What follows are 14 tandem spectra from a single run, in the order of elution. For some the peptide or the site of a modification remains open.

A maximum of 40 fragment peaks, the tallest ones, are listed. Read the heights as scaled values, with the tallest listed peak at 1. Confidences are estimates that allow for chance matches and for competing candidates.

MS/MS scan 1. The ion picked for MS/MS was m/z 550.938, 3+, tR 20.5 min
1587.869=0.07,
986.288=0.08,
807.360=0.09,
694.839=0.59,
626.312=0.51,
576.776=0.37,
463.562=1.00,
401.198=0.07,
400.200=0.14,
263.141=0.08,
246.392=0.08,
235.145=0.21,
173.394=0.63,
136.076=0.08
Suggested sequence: YVHVNAASSDRFER (60%)
Peak identities: 136.076 is immonium Y | 235.145 is a2 | 263.141 is b2 | 400.200 is b3 | 463.562 is y12^3+ | 576.776 is y10^2+ | 626.312 is y11^2+ | 694.839 is y12^2+

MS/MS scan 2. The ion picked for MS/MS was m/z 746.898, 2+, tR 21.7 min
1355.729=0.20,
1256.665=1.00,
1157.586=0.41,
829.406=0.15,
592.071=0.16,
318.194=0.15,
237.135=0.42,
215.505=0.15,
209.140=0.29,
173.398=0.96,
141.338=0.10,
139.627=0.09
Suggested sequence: HVVGGTLAGATGAEPR (90%)
Peak identities: 209.140 is a2 | 237.135 is b2 | 318.194 is b3-H2O | 829.406 is y9 | 1157.586 is y13 | 1256.665 is y14 | 1355.729 is y15

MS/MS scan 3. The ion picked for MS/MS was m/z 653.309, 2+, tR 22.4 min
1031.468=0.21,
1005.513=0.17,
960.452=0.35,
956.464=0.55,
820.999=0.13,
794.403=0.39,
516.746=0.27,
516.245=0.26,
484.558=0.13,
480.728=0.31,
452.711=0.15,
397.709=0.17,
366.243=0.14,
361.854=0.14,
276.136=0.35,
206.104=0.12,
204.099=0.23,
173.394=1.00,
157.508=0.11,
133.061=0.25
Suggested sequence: VVGSM(+15.99)AAEAAGAAAN (85%)
Peak identities: 133.061 is y1 | 204.099 is y2 | 960.452 is b11 | 1031.468 is b12

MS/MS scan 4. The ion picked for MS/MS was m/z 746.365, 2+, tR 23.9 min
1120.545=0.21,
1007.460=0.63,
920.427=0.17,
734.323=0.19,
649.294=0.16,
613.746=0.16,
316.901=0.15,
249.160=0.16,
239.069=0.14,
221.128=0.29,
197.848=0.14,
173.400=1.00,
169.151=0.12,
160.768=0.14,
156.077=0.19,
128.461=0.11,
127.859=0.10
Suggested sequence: VTGNLSSVAQ(+0.98)QC(+57.02)AR (45%) or VTGNLSSVAQQ(+0.98)C(+57.02)AR (45%)
Peak identities, taking the likeliest candidate: 734.323 is y6 | 920.427 is y8 | 1007.460 is y9 | 1120.545 is y10

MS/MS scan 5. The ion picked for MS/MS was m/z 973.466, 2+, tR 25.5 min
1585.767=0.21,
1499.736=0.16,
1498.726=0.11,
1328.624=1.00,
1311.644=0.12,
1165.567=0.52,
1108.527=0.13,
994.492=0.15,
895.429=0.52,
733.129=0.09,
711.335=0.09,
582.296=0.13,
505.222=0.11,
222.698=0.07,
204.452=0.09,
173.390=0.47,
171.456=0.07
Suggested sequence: TTSASGIYGNVGQSNYGAAK (90%)
Peak identities: 505.222 is b6 | 895.429 is y9 | 994.492 is y10 | 1108.527 is b12 | 1165.567 is y12 | 1328.624 is y13 | 1498.726 is y15 | 1499.736 is y15 isotope | 1585.767 is y16

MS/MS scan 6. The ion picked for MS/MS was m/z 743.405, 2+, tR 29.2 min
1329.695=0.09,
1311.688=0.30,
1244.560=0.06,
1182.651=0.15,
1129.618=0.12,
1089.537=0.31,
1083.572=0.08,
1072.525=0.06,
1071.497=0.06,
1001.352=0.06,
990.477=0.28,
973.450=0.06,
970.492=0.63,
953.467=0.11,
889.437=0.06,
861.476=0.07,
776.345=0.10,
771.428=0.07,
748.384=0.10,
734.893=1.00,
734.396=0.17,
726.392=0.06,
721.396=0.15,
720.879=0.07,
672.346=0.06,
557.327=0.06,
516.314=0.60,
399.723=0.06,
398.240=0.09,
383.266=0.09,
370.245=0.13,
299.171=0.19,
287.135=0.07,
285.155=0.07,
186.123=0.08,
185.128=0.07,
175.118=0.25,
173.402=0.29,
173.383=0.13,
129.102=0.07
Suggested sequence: RAQ(+0.98)INTIGDLVER (95%)
Peak identities: 175.118 is y1 | 287.135 is y2-NH3 | 399.723 is b7^2+ | 516.314 is y4 | 734.396 is precursor-H2O^2+ | 734.893 is precursor-NH3^2+ | 953.467 is b9-NH3 | 970.492 is b9 | 1083.572 is b10 | 1129.618 is y10 | 1182.651 is b11 | 1311.688 is b12 | 1329.695 is y12

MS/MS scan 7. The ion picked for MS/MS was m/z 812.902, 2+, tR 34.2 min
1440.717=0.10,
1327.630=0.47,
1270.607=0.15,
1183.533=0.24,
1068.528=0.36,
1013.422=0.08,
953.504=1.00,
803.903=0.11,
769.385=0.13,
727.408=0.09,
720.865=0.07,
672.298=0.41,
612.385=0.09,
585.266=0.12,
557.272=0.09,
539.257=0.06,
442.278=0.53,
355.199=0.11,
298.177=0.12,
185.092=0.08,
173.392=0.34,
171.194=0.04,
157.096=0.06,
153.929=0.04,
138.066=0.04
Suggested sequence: SPLGW(+15.99)DPEDAVPVAR (90%)
Peak identities: 157.096 is a2 | 185.092 is b2 | 298.177 is b3 | 355.199 is b4 | 442.278 is y4 | 539.257 is b5-H2O | 557.272 is b5 | 585.266 is PLGW(+15.99)D internal | 612.385 is y6 | 672.298 is b6 | 720.865 is y13^2+ | 727.408 is y7 | 769.385 is y14^2+ | 803.903 is precursor-H2O^2+ | 953.504 is y9 | 1013.422 is b9 | 1068.528 is y10 | 1183.533 is b11 | 1270.607 is y11 | 1327.630 is y12 | 1440.717 is y13

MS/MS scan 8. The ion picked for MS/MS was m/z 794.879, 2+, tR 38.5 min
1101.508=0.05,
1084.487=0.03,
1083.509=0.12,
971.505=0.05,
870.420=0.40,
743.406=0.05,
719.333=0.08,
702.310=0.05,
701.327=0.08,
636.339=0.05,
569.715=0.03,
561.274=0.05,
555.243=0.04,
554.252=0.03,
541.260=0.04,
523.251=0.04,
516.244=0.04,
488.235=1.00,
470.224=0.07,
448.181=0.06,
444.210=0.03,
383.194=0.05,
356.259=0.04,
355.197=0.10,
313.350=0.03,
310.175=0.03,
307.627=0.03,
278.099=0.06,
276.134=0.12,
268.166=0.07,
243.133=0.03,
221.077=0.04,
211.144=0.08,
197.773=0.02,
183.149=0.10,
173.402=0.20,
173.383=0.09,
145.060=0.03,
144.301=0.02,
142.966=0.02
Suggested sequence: GDFQIGTPEGVPLGSD (90%)
Peak identities: 145.060 is a2 | 183.149 is PL-CO internal | 211.144 is PL internal | 221.077 is y2 | 268.166 is PLG internal | 276.134 is FQ internal | 278.099 is y3 | 355.197 is PLGS internal | 383.194 is PEGV internal | 448.181 is b4 | 470.224 is y5-H2O | 488.235 is y5 | 561.274 is b5 | 701.327 is b7-H2O | 702.310 is b7-NH3 | 719.333 is b7 | 870.420 is y9 | 1083.509 is b11-H2O | 1084.487 is b11-NH3 | 1101.508 is b11

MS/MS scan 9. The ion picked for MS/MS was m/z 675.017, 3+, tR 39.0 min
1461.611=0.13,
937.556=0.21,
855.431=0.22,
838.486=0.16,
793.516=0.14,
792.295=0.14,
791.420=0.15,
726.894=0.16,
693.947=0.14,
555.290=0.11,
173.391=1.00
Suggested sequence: VDVQEGSEEIVVALAEHAK (90%)
Peak identities: 555.290 is y5 | 726.894 is y14^2+ | 791.420 is y15^2+ | 838.486 is y8 | 855.431 is y16^2+ | 937.556 is y9

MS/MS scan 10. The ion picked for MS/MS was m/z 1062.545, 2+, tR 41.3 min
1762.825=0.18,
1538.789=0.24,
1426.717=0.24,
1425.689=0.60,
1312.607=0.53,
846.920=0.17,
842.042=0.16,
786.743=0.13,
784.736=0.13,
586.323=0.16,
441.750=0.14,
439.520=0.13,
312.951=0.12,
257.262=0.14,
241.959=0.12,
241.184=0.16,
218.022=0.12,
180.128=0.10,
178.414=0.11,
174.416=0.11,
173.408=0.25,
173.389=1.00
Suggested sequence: GISSQLILN(+0.98)GEQVEESLIHG (40%) or GISSQLILNGEQ(+0.98)VEESLIHG (10%)
Peak identities, taking the likeliest candidate: 586.323 is b6 | 1312.607 is y12 | 1425.689 is y13 | 1538.789 is y14

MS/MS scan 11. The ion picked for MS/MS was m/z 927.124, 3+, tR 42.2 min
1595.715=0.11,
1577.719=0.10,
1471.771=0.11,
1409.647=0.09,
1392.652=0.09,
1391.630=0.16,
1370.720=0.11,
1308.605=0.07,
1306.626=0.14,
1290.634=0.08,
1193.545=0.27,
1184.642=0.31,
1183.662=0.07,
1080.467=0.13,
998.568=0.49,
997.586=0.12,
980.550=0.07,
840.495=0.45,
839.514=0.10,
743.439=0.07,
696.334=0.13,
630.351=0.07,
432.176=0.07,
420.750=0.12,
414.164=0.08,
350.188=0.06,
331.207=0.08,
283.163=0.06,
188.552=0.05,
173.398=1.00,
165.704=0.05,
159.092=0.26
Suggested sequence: SSSTSPSGSATSGTITWWASPIAQ(+0.98)VGVR (85%)
Peak identities: 159.092 is immonium W | 331.207 is y3 | 420.750 is y8^2+ | 432.176 is b5-H2O | 630.351 is y6 | 743.439 is y7 | 840.495 is y8 | 980.550 is y10-H2O | 998.568 is y10 | 1184.642 is y11 | 1308.605 is b15 | 1370.720 is y12 | 1391.630 is b16-H2O | 1409.647 is b16 | 1471.771 is y13 | 1577.719 is b17-H2O | 1595.715 is b17

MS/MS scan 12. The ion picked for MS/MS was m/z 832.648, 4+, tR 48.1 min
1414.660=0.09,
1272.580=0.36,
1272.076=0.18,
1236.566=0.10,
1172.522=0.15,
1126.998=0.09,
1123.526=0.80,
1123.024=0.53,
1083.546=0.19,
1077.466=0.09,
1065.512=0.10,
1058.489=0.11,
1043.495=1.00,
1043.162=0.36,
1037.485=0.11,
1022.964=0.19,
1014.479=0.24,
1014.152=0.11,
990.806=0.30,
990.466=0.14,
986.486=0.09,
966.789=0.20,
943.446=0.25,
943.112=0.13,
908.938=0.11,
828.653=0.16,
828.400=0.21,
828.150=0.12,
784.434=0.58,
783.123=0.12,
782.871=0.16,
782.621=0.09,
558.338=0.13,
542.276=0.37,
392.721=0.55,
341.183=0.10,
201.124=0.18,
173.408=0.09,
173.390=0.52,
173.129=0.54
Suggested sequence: SLSAAATAIAAFVGFTEVAPTDDPSDPEGTKPR with a calcium ion in place of two protons (+37.947 Da); the site is not settled (40%)
Peak identities: 173.129 is a2 | 201.124 is b2 | 341.183 is b4-H2O | 392.721 is y7^2+ | 542.276 is y10^2+ | 558.338 is y5 | 782.621 is y31^4+ | 782.871 is y15-H2O^2+ | 784.434 is y7 | 828.150 is precursor-H2O^4+ | 828.400 is precursor-NH3^4+ | 828.653 is precursor-NH3^4+ isotope | 943.112 is y27^3+ | 943.446 is y27^3+ isotope | 966.789 is y28^3+ | 986.486 is y9 | 990.466 is y29^3+ | 990.806 is y29^3+ isotope | 1014.152 is y30^3+ | 1014.479 is y30^3+ isotope | 1043.162 is y31^3+ | 1043.495 is y31^3+ isotope | 1077.466 is y20^2+ | 1083.546 is y10 | 1126.998 is y21^2+ | 1414.660 is y13

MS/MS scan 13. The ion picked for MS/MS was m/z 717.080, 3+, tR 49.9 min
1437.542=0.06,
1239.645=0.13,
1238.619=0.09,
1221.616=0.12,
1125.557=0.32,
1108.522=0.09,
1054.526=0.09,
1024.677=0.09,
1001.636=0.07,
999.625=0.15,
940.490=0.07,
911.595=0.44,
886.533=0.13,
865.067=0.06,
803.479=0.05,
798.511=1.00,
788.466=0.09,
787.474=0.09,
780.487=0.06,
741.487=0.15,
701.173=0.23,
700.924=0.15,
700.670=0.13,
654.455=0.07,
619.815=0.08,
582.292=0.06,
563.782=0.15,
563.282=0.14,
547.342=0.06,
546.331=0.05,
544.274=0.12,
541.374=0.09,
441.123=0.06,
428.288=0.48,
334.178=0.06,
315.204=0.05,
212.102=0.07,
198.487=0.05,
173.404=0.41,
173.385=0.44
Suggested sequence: ASALSNPIN(+0.98)ANALLGSILPALK (70%) or ASALSNPINAN(+0.98)ALLGSILPALK (15%)
Peak identities, taking the likeliest candidate: 212.102 is b3-H2O | 428.288 is y4 | 541.374 is y5 | 544.274 is b6 | 582.292 is PIN(+0.98)ANA internal | 654.455 is y6 | 741.487 is y7 | 798.511 is y8 | 803.479 is y16^2+ | 911.595 is y9 | 1024.677 is y10 | 1054.526 is b11 | 1108.522 is b12-NH3 | 1125.557 is b12 | 1221.616 is b13-NH3

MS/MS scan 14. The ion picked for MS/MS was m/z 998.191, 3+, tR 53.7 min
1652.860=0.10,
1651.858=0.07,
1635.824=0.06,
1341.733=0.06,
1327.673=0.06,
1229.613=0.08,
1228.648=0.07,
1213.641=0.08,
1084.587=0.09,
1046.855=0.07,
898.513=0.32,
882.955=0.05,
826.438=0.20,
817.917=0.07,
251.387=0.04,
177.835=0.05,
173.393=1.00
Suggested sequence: AWFDPLNTVALIPNLNQ(+0.98)WPTNQLAVR (55%) or AWFDPLNTVALIPNLN(+0.98)QWPTNQLAVR (5%)
Peak identities, taking the likeliest candidate: 817.917 is y14-NH3^2+ | 826.438 is y14^2+ | 898.513 is y8 | 1084.587 is y9 | 1213.641 is y10 | 1228.648 is b11 | 1327.673 is y11 | 1341.733 is b12 | 1651.858 is y14 | 1652.860 is y14 isotope

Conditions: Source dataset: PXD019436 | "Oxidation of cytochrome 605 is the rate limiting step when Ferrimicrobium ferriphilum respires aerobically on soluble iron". Origin (species): Ferrimicrobium acidiphilum DSM 19497. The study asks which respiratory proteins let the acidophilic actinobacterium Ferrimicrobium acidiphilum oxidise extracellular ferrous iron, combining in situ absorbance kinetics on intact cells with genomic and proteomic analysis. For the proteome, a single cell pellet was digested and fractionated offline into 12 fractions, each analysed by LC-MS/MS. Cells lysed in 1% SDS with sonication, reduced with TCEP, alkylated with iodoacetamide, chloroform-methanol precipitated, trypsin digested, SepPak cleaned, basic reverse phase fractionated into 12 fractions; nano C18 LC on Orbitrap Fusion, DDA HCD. The digestion used trypsin. These are HCD spectra acquired on Orbitrap Fusion.